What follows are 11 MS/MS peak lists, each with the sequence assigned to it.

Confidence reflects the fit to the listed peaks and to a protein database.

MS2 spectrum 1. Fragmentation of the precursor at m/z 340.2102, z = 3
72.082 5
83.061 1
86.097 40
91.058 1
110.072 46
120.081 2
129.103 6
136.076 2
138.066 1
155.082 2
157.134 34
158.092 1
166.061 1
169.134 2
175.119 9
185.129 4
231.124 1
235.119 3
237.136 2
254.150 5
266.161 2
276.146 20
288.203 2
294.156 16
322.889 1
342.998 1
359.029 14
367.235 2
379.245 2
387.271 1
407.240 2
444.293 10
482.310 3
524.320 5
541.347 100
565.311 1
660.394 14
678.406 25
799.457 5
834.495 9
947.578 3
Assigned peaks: 175.119 is y1; 288.203 is y2; 387.271 is y3; 444.293 is y4; 541.347 is y5; 678.406 is y6; 834.495 is y8; 947.578 is y9; 185.129 is b2; 158.092 is y1-NH3; 524.320 is y5-NH3; 157.134 is a2; 155.082 is int(PG); 235.119 is int(HP); 237.136 is int(VH); 254.150 is int(PGV); 294.156 is int(GVH); 367.235 is int(PGVL); 407.240 is int(LGVH); 72.082 is Imm-V; 86.097 is Imm-L/I; 110.072 is Imm-H
Putative peptide: ALGVHPGVLR
Probability: 99%

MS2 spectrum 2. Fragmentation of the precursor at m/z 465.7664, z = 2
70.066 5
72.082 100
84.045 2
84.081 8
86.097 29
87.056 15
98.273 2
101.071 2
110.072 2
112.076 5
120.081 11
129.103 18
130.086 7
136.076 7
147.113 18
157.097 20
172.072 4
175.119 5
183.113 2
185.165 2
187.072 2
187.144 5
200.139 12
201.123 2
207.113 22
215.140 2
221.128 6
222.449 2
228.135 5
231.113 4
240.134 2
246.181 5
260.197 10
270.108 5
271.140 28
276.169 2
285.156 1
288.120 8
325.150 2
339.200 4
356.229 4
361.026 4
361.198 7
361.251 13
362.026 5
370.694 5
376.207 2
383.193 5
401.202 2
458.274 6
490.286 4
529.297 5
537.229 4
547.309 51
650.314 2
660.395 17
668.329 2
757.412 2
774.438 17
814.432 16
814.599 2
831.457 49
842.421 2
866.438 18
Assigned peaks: 147.113 is y1; 260.197 is y2; 490.286 is y4; 547.309 is y5; 660.395 is y6; 774.438 is y7; 831.457 is y8; 157.097 is b2; 271.140 is b3; 130.086 is y1-NH3; 529.297 is y5-H2O; 757.412 is y7-NH3; 814.432 is y8-NH3; 129.103 is a2; 172.072 is int(GN); 187.072 is int(GE); 187.144 is int(TI-CO); 200.139 is int(NL-CO); 215.140 is int(TI); 228.135 is int(NL); 270.108 is int(GET-H2O); 285.156 is int(GNL); 288.120 is int(GET); 401.202 is int(LGET); 72.082 is Imm-V; 84.045 is Imm-E-H2O; 84.081 is Imm-K-NH3; 86.097 is Imm-L/I; 87.056 is Imm-N
Putative peptide: VGNLGETIK
Probability: 99%

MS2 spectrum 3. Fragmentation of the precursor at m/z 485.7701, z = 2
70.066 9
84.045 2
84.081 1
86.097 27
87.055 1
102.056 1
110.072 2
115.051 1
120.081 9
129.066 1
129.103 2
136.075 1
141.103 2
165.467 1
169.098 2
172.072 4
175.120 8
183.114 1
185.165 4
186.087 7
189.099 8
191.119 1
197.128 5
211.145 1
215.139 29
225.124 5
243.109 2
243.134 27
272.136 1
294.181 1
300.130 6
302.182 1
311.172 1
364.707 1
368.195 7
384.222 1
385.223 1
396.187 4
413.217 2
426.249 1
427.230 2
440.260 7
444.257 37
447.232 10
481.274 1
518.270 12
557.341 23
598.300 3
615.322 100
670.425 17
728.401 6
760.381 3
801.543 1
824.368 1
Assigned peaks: 175.120 is y1; 447.232 is y4; 518.270 is y5; 615.322 is y6; 728.401 is y7; 364.707 is y7(2+); 243.134 is b2; 272.136 is y2-NH3; 598.300 is y6-NH3; 225.124 is b2-H2O; 102.056 is a1; 215.139 is a2; 129.066 is int(AG); 141.103 is int(PA-CO); 169.098 is int(PA); 211.145 is int(LP); 70.066 is Imm-P; 84.045 is Imm-E-H2O; 86.097 is Imm-L/I; 87.055 is Imm-N
Putative peptide: ELLPAGTNR
Probability: 99%

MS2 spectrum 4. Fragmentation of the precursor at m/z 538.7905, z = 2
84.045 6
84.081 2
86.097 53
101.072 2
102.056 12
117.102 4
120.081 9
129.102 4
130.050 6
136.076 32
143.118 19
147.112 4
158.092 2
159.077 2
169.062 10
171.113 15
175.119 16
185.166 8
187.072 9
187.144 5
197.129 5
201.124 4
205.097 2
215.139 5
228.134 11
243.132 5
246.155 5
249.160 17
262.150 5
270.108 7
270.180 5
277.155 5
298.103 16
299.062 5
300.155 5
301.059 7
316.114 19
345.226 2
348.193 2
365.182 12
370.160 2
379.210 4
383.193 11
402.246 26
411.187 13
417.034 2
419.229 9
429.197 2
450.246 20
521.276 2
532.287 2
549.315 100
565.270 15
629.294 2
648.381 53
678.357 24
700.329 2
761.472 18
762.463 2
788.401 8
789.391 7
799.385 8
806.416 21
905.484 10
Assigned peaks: 175.119 is y1; 246.155 is y2; 345.226 is y3; 402.246 is y4; 549.315 is y5; 648.381 is y6; 761.472 is y7; 187.072 is b2; 316.114 is b3; 429.197 is b4; 158.092 is y1-NH3; 532.287 is y5-NH3; 169.062 is b2-H2O; 298.103 is b3-H2O; 411.187 is b4-H2O; 102.056 is a1; 159.077 is a2; 143.118 is int(VA-CO); 171.113 is int(VA); 205.097 is int(FG); 215.139 is int(EL-CO); 228.134 is int(GVA); 243.132 is int(EL); 300.155 is int(GEL); 84.045 is Imm-E-H2O; 86.097 is Imm-L/I; 120.081 is Imm-F
Putative peptide: EGELVFGVAR
Probability: 99%

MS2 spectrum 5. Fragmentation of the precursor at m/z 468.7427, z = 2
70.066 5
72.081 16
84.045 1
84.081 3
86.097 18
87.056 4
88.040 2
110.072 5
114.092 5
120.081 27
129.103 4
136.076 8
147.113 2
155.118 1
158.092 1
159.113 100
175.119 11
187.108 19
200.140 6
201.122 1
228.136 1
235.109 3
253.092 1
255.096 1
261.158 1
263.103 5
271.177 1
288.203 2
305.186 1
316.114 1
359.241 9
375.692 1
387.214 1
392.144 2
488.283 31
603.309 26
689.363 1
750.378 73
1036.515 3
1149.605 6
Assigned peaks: 175.119 is y1; 288.203 is y2; 359.241 is y3; 488.283 is y4; 603.309 is y5; 750.378 is y6; 375.692 is y6(2+); 187.108 is b2; 158.092 is y1-NH3; 271.177 is y2-NH3; 159.113 is a2; 235.109 is int(FD-CO); 263.103 is int(FD); 316.114 is int(DEA); 392.144 is int(FDE); 72.081 is Imm-V; 84.045 is Imm-E-H2O; 86.097 is Imm-L/I; 88.040 is Imm-D; 120.081 is Imm-F
Putative peptide: SVFDEAIR
Probability: 99%

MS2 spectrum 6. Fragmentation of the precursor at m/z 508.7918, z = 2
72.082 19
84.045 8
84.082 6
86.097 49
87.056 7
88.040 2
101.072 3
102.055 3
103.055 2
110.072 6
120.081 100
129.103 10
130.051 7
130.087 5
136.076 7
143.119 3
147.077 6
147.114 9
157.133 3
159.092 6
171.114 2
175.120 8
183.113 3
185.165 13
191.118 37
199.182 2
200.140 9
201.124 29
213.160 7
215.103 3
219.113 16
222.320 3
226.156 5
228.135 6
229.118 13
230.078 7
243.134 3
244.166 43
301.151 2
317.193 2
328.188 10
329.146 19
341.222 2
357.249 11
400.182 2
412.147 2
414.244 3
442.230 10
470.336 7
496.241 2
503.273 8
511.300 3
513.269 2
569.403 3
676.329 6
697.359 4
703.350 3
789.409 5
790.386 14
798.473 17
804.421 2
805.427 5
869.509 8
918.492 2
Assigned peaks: 147.114 is y1; 244.166 is y2; 357.249 is y3; 470.336 is y4; 569.403 is y5; 798.473 is y7; 869.509 is y8; 219.113 is b2; 129.103 is y1-H2O; 130.087 is y1-NH3; 226.156 is y2-H2O; 191.118 is a2; 185.165 is int(VI-CO); 213.160 is int(VI); 215.103 is int(DV); 230.078 is int(ND); 328.188 is int(DVI); 329.146 is int(NDV); 400.182 is int(ANDV); 442.230 is int(NDVI); 72.082 is Imm-V; 84.082 is Imm-K-NH3; 86.097 is Imm-L/I; 87.056 is Imm-N; 88.040 is Imm-D; 120.081 is Imm-F
Putative peptide: FANDVILPK
Probability: 99%

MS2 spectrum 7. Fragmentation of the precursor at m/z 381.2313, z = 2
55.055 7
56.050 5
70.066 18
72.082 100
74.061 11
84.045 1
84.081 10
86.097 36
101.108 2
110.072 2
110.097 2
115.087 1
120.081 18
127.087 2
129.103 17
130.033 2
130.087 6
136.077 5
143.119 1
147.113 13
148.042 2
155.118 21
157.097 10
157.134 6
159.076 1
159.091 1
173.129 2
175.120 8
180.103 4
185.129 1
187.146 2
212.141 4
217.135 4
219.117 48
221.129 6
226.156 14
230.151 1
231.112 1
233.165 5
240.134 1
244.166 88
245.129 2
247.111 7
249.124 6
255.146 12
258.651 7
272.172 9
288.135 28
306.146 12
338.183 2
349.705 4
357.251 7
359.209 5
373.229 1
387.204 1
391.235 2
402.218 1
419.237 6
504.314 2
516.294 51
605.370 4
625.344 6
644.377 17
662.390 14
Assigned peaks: 147.113 is y1; 244.166 is y2; 357.251 is y3; 504.314 is y4; 605.370 is y5; 662.390 is y6; 157.097 is b2; 130.087 is y1-NH3; 226.156 is y2-H2O; 644.377 is y6-H2O; 240.134 is b3-H2O; 387.204 is b4-H2O; 129.103 is a2; 230.151 is a3; 159.076 is int(GT); 221.129 is int(TF-CO); 231.112 is int(TF-H2O); 249.124 is int(TF); 288.135 is int(GTF-H2O); 306.146 is int(GTF); 70.066 is Imm-P; 72.082 is Imm-V; 74.061 is Imm-T; 84.081 is Imm-K-NH3; 86.097 is Imm-L/I; 101.108 is Imm-K; 120.081 is Imm-F
Putative peptide: VGTFIPK
Probability: 99%

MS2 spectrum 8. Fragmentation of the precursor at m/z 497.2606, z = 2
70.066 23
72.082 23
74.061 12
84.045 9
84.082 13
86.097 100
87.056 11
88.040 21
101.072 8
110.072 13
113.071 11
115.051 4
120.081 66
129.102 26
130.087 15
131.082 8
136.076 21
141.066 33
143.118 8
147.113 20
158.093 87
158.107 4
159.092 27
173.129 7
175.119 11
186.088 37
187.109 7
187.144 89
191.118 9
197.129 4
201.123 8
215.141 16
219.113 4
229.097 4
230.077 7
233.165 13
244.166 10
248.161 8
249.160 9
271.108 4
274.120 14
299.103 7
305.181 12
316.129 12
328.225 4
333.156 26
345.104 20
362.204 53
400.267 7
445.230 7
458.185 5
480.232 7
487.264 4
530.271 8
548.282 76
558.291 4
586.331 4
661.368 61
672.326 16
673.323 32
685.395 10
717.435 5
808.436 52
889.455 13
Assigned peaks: 147.113 is y1; 248.161 is y2; 305.181 is y3; 362.204 is y4; 548.282 is y5; 661.368 is y6; 808.436 is y7; 186.088 is b2; 333.156 is b3; 129.102 is y1-H2O; 130.087 is y1-NH3; 530.271 is y5-H2O; 316.129 is b3-NH3; 87.056 is a1; 158.093 is a2; 115.051 is int(GG); 191.118 is int(AF-CO); 219.113 is int(AF); 74.061 is Imm-T; 84.082 is Imm-K-NH3; 86.097 is Imm-L/I; 120.081 is Imm-F; 159.092 is Imm-W
Putative peptide: NAFLWGGTK
Probability: 99%

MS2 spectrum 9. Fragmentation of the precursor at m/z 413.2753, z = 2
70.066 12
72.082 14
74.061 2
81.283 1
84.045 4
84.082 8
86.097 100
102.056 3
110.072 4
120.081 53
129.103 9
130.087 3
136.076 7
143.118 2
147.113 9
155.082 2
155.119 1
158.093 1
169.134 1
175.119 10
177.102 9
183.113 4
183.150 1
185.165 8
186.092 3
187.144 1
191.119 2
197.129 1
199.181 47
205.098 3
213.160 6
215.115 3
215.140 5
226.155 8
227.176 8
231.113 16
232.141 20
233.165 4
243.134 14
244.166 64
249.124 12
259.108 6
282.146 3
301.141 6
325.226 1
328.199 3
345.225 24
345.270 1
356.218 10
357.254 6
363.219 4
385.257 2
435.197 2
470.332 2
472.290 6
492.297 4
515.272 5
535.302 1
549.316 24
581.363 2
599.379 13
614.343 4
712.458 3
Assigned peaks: 147.113 is y1; 244.166 is y2; 357.254 is y3; 470.332 is y4; 599.379 is y5; 712.458 is y6; 227.176 is b2; 356.218 is b3; 129.103 is y1-H2O; 130.087 is y1-NH3; 226.155 is y2-H2O; 581.363 is y5-H2O; 199.181 is a2; 215.140 is int(IE-CO); 243.134 is int(IE); 70.066 is Imm-P; 84.045 is Imm-E-H2O; 84.082 is Imm-K-NH3; 86.097 is Imm-L/I; 102.056 is Imm-E
Putative peptide: LIEIIPK
Probability: 90%
Other contenders: LIELLPK, probability 5%
Mass alone cannot separate the I and L versions.

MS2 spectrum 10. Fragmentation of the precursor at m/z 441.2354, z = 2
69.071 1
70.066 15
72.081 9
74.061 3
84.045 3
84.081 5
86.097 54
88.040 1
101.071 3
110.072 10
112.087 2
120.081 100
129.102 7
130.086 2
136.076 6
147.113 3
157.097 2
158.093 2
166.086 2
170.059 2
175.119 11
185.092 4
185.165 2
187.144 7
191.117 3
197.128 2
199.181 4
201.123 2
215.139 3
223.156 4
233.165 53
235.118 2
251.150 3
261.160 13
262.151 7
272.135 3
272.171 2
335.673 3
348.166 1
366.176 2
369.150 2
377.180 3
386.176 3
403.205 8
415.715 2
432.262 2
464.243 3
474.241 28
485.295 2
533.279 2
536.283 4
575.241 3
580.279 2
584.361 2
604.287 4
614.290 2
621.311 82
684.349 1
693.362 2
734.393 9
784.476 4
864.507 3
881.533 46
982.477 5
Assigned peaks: 175.119 is y1; 403.205 is y3; 474.241 is y4; 621.311 is y5; 734.393 is y6; 261.160 is b2; 158.093 is y1-NH3; 272.135 is y2-NH3; 386.176 is y3-NH3; 604.287 is y5-NH3; 233.165 is a2; 86.097 is Imm-L/I; 112.087 is Imm-R-NH3; 120.081 is Imm-F
Putative peptide: FLFANNR
Probability: 99%

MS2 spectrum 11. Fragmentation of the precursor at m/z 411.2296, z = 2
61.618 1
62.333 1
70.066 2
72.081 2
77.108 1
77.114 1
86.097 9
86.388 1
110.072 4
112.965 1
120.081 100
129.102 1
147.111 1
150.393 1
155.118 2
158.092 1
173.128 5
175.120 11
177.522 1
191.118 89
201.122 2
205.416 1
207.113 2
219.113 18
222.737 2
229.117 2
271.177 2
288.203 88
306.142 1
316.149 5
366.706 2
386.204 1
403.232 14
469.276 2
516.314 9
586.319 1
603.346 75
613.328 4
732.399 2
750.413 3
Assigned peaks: 175.120 is y1; 288.203 is y2; 403.232 is y3; 516.314 is y4; 603.346 is y5; 750.413 is y6; 219.113 is b2; 306.142 is b3; 158.092 is y1-NH3; 271.177 is y2-NH3; 386.204 is y3-NH3; 586.319 is y5-NH3; 732.399 is y6-H2O; 366.706 is y6-H2O(2+); 191.118 is a2; 173.128 is int(SL-CO); 201.122 is int(SL); 229.117 is int(LD); 316.149 is int(SLD); 86.097 is Imm-L/I; 120.081 is Imm-F
Putative peptide: AFSLDLR
Probability: 99%

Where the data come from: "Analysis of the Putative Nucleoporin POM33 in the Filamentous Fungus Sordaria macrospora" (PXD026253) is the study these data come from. Sampled organism(s): Sordaria macrospora. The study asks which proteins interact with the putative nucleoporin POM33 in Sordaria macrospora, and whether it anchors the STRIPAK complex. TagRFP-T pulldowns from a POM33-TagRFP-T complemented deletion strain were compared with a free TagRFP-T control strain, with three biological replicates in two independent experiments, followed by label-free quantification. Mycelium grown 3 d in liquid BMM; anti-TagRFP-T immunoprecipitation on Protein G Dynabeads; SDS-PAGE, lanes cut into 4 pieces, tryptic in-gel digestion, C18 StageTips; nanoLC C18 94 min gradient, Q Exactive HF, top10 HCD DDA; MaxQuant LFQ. The peptides result from digestion with trypsin. Recorded on Q Exactive HF. Charge deconvolution was applied to those fragments whose charge was readable.